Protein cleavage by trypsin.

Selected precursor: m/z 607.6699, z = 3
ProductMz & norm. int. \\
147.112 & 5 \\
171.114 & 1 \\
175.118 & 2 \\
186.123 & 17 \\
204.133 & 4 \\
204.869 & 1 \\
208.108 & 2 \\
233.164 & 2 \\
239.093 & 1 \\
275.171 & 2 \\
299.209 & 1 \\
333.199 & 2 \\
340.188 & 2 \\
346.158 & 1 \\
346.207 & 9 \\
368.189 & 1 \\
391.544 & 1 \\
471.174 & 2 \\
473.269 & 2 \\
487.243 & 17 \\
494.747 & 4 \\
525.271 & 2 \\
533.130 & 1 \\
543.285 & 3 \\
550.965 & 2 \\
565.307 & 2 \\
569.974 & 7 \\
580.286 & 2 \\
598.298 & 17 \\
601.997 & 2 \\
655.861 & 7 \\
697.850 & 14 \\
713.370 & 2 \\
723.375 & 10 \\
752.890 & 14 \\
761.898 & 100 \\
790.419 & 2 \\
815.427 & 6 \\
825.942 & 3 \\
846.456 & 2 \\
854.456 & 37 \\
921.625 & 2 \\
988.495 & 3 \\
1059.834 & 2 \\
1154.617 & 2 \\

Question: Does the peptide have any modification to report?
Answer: No reportable modification.

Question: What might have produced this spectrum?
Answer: IGKPDRPLEGERPAGTK
Match probability: 98%

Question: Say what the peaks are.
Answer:
* 761.90 = y14++
* 854.46 = y16++
* 186.12 = internal GK
* 752.89 = y14-H2O++
* 569.97 = y16+++
* 655.86 = y12++
* 815.43 = y8
* 147.11 = y1
* 825.94 = y15++
* 340.19 = internal PLE
* 1154.62 = y11
* 602.00 = parent-NH3+++
* 550.97 = y15+++
* 473.27 = y5
* 713.37 = y13++
* 299.21 = b3
* 171.11 = b2